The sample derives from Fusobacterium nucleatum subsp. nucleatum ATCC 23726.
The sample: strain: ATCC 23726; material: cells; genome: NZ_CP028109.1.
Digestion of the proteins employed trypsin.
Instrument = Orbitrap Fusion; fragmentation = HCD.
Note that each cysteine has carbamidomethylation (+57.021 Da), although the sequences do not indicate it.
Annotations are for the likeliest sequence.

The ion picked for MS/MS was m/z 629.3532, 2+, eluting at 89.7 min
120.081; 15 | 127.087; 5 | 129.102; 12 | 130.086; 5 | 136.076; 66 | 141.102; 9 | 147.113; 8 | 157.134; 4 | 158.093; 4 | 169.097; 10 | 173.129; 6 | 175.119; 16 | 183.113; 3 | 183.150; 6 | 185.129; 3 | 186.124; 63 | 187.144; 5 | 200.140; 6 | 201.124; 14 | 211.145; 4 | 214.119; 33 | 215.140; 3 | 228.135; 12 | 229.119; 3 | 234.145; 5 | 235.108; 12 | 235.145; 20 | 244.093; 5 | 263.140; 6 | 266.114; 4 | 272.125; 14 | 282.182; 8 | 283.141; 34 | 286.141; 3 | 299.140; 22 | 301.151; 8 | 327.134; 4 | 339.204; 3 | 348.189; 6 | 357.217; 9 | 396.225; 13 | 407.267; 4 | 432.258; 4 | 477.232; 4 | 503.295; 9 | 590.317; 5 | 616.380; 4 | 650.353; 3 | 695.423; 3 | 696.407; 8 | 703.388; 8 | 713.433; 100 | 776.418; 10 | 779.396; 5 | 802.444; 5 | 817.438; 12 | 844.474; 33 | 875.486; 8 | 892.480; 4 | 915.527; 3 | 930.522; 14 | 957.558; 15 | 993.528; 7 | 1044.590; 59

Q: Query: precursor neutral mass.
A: (m/z − 1.00728) × 2 = 1256.692 Da.

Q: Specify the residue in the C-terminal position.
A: Arginine (R)

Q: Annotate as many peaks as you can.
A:
- 175.119: y1 +R
- 432.258: y4 +GSI
- 503.295: y5 +A
- 616.380: y6 +I
- 713.433: y7 +P
- 357.217: y7++
- 844.474: y8 +M
- 957.558: y9 +L
- 1044.590: y10 +S
- 214.119: b2 +NV
- 301.151: b3 +S
- 158.093: y1-NH3
- 695.423: y7-H2O
- 696.407: y7-NH3
- 283.141: b3-H2O
- 396.225: b4-H2O
- 186.124: a2
- 157.134: internal-IA-CO
- 173.129: internal-SL-CO
- 183.113: internal-SL-H2O
- 183.150: internal-PI-CO
- 185.129: internal-IA
- 201.124: internal-SL
- 211.145: internal-PI
- 282.182: internal-PIA
- 339.204: internal-PIAG

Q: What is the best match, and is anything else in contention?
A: NVSLMPIAGSIR, 0.99
Probably mixed in: VGDIVSVIENSK, charge 2, m/z 630.35; its peaks: y1 147.113, y2 234.145, b3 272.125, y3 348.189, y4 477.232, y5 590.317, y7 776.418, y8 875.486